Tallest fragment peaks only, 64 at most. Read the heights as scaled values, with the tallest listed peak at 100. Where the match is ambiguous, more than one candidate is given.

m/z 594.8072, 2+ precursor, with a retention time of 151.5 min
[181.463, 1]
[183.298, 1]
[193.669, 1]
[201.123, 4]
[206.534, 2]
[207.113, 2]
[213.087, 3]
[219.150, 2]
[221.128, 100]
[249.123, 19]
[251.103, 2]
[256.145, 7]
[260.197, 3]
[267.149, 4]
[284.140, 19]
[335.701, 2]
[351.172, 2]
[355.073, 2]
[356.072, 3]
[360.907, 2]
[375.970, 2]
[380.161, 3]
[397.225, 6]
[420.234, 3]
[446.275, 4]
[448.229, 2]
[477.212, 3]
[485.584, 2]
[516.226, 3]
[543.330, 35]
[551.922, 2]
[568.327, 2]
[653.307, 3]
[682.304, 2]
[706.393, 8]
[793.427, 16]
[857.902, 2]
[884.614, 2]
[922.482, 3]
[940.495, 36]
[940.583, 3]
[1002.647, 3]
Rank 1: TFFSYPWIK
Reliability: 0.99
Modifications: none; Formula: C62H81N11O13; Share of listed intensity explained: 80%; Bonds covered: 6 of 8; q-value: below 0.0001; Protein: Magnesium-protoporphyrin IX monomethyl ester oxidative cyclase, 66 kDa subunit (bchE, H2VFK1); Residues: 433-441; Protein's organism: Chlorobaculum tepidum; Precursor neutral mass: 1187.600 Da; Order not shown by the fragments: T1-F2, I8-K9
Peaks accounted for: 221.128 a2, 940.495 y7, 543.330 y4, 284.140 int PW, 249.123 b2, 793.427 y6, 706.393 y5, 256.145 int PW-CO, 397.225 int PWI, 446.275 y3, 260.197 y2, 922.482 y7-H2O, 251.103 int SY

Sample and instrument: Sample: Chlorobaculum tepidum TLS. Sample conditions: material: whole cell lysate; time: 20 hours post incubation. Enzyme: trypsin. Fragment ions were generated by HCD.